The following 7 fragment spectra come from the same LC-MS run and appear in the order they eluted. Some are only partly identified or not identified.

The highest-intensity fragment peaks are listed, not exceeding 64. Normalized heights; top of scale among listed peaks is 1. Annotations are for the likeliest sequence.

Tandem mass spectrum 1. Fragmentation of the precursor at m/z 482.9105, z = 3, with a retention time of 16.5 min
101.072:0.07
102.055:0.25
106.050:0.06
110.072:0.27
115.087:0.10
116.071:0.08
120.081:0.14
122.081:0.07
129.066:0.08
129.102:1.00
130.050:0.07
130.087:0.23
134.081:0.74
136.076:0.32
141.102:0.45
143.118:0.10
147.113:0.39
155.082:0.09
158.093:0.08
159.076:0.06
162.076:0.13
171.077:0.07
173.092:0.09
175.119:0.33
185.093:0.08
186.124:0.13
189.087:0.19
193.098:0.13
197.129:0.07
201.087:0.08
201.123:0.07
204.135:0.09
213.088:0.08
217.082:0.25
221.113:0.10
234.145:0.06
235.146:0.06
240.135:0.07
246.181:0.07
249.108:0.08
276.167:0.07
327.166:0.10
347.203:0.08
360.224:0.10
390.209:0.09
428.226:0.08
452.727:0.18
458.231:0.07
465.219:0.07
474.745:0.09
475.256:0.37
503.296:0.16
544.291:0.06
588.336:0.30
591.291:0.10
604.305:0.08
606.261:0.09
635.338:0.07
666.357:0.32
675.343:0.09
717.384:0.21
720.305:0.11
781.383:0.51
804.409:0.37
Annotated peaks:
y1 +R	175.119
y2 +T	276.167
y3 +A	347.203
y5 +EQ	604.305
y6 +A	675.343
y1-NH3	158.093
y4-NH3	458.231
b2-NH3	240.135
b2-H2O^2	120.081
b3-NH3^2	185.093
imm. Q	101.072
imm. E	102.055
Proposed sequence: KQELSE(cam)AEQATR
Confidence: 0.20
Not ruled out: KQE(cam)LSEAEQATR (confidence 0.15); something else (confidence 0.65)
Too few site-determining ions to place the modification firmly.

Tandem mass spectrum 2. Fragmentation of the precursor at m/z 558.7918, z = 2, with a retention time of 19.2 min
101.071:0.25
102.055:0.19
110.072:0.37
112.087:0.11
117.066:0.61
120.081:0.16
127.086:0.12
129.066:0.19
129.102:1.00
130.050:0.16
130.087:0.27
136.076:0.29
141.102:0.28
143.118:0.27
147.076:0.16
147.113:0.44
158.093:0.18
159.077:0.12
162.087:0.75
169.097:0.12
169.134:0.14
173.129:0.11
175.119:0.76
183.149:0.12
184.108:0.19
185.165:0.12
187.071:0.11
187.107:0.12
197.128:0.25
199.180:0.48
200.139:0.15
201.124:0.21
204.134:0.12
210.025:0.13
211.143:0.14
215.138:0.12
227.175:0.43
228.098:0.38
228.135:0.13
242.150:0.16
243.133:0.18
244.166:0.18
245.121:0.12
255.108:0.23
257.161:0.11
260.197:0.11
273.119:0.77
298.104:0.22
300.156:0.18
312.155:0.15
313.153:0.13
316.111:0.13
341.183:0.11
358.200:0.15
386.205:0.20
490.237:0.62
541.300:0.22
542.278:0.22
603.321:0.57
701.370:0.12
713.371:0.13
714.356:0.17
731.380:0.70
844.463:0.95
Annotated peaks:
y1 +R	175.119
y4 +SNN	490.237
y5 +I	603.321
y6 +Q	731.380
y7 +L	844.463
b2 +(cam)-SQ	273.119
b3 +L	386.205
y1-NH3	158.093
y6-H2O	713.371
y6-NH3	714.356
b2-H2O	255.108
a1	117.066
imm. Q	101.071
imm. R-NH3	112.087
Proposed sequence: (cam)-SQLQISNNR
Confidence: 0.70
Not ruled out: something else (confidence 0.30)

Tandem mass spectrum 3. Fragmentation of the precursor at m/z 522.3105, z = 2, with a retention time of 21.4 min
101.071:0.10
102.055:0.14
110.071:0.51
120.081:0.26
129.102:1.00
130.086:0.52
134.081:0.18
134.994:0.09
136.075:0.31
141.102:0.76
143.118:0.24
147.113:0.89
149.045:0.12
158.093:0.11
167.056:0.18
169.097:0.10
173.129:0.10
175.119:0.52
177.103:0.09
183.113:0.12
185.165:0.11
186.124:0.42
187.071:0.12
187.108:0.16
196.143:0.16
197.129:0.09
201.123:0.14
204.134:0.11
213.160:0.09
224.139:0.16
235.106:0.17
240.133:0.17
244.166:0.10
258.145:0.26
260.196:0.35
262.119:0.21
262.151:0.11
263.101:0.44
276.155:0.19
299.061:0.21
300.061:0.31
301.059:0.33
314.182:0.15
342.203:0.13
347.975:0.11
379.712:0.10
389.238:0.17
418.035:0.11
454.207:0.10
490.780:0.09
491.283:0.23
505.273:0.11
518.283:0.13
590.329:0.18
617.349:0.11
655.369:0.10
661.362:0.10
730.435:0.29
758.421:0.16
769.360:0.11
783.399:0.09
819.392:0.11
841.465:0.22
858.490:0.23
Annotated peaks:
y1 +K	147.113
y2 +E	276.155
y3 +I	389.238
y4 +E	518.283
y5 +V	617.349
y6 +L	730.435
y7 +Q	858.490
b1 +(cam)-K	186.124
b2 +Q	314.182
y1-H2O	129.102
y1-NH3	130.086
y2-H2O	258.145
y7-NH3	841.465
LVE internal	342.203
imm. Q	101.071
imm. E	102.055
Proposed sequence: (cam)-KQLVEIEK
Confidence: 0.75
Not ruled out: K(cam)QLVEIEK (confidence 0.15)
Too few site-determining ions to place the modification firmly.

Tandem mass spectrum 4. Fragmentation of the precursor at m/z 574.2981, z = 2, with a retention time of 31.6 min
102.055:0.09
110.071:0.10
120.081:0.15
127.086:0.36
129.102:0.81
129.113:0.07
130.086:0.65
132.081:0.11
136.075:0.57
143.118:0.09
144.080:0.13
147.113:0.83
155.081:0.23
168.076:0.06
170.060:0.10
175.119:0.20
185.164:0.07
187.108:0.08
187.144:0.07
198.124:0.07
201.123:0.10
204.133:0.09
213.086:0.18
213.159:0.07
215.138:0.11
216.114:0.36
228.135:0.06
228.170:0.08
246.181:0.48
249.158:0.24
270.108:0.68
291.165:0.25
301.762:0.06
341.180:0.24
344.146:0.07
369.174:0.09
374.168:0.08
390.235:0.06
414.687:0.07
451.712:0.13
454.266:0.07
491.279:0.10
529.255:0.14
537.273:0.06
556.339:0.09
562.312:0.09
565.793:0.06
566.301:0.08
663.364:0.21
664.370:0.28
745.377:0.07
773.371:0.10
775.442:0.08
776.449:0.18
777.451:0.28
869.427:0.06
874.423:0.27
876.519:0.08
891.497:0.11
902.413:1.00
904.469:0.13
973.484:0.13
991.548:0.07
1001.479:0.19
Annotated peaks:
y1 +K	147.113
y2 +V	246.181
y6	775.442
b3 +(cam)-WER	529.255
b5 +PF	773.371
b6 +E	902.413
b6^2	451.712
b7 +V	1001.479
y1-H2O	129.102
y1-NH3	130.086
y2-H2O	228.170
a1	216.114
a5	745.377
a6	874.423
a7	973.484
PFE internal	374.168
imm. E	102.055
imm. F	120.081
imm. R	129.113
Proposed sequence: (cam)-WERPFEVK
Confidence: 0.40
Not ruled out: WE(cam)RPFEVK (confidence 0.35); something else (confidence 0.25)
Too few site-determining ions to place the modification firmly.

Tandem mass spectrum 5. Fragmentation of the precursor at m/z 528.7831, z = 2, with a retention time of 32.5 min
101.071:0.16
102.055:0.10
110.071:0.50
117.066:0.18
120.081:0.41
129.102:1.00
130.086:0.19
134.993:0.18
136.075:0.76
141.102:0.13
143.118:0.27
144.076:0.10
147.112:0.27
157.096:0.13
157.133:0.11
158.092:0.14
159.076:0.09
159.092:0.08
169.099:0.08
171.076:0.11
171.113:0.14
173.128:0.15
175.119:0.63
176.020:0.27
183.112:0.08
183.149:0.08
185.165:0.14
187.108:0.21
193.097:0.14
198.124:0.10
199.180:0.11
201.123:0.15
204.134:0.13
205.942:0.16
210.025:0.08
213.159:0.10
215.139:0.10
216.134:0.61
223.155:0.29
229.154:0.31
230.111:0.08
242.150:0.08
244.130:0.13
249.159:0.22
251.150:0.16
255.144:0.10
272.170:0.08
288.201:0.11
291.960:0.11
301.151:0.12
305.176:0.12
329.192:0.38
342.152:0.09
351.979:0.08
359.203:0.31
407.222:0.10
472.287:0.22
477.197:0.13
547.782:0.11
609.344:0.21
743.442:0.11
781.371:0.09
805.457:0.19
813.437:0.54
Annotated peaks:
y1 +R	175.119
y3 +PS	359.203
y4 +L	472.287
y5 +H	609.344
y5^2	305.176
y7 +GF	813.437
y7^2	407.222
b2 +(cam)-SV	244.130
b3 +G	301.151
y1-NH3	158.092
a1	117.066
a2	216.134
imm. H	110.071
imm. F	120.081
Proposed sequence: (cam)-SVGFHLPSR
Confidence: 0.70
Not ruled out: something else (confidence 0.30)

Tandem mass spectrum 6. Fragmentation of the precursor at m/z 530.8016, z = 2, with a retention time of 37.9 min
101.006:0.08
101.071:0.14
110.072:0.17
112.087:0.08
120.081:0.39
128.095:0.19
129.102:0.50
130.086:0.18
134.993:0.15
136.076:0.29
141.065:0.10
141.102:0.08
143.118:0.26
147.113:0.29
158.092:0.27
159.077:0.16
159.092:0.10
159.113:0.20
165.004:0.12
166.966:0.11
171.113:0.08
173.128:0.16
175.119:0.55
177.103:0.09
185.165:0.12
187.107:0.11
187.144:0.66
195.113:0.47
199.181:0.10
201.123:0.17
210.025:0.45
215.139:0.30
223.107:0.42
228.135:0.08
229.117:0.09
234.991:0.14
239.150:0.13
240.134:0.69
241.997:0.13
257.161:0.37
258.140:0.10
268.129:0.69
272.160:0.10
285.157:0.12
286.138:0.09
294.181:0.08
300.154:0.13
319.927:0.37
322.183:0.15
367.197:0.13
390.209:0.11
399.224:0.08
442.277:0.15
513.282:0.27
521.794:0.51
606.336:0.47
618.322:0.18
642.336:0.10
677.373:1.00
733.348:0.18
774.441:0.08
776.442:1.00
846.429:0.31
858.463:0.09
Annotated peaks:
y1 +R	175.119
y5	606.336
y6 +A	677.373
y7 +V	776.442
b2 +(cam)-QV	285.157
b2-NH3	268.129
b3-NH3	367.197
a1	158.092
a2	257.161
precursor-H2O^2	521.794
VAG internal	228.135
imm. Q	101.071
imm. R-NH3	112.087
imm. F	120.081
Proposed sequence: (cam)-QVVAGLNFR
Confidence: 0.40
Not ruled out: something else (confidence 0.60)

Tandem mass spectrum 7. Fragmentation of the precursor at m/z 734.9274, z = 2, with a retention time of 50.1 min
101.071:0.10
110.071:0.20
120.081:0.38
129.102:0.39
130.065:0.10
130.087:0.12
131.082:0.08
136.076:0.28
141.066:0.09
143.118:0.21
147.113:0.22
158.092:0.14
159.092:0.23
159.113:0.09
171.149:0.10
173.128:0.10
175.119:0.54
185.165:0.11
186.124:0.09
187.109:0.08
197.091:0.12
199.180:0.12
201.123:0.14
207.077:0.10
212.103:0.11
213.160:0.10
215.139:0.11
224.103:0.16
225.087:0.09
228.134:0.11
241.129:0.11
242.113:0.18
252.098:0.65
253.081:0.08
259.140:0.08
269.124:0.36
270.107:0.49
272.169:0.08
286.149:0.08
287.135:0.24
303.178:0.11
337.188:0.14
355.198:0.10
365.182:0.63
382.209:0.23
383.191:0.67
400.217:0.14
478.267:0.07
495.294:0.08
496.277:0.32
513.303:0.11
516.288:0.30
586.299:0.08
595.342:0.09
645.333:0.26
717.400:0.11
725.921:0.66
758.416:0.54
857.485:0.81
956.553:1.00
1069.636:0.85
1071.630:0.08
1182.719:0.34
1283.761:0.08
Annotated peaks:
y1 +R	175.119
y2 +Q	303.178
y4 +NV	516.288
y5 +E	645.333
y6 +L	758.416
y7 +V	857.485
y8 +V	956.553
y9 +I	1069.636
y10 +I	1182.719
y11 +T	1283.761
b2 +(cam)-QT	287.135
b3 +I	400.217
b4 +I	513.303
y2-NH3	286.149
b2-H2O	269.124
b2-NH3	270.107
b3-H2O	382.209
b3-NH3	383.191
b4-H2O	495.294
b4-NH3	496.277
b5-NH3	595.342
a1	158.092
a2	259.140
precursor-H2O^2	725.921
IV-CO internal	185.165
IV internal	213.160
TI internal	215.139
VQ internal	228.134
imm. Q	101.071
Proposed sequence: (cam)-QTIIVVLENVQR
Confidence: 0.40
Not ruled out: something else (confidence 0.60)

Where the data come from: Digestion was done with trypsin. For these measurements the instrument was Q Exactive HF-X.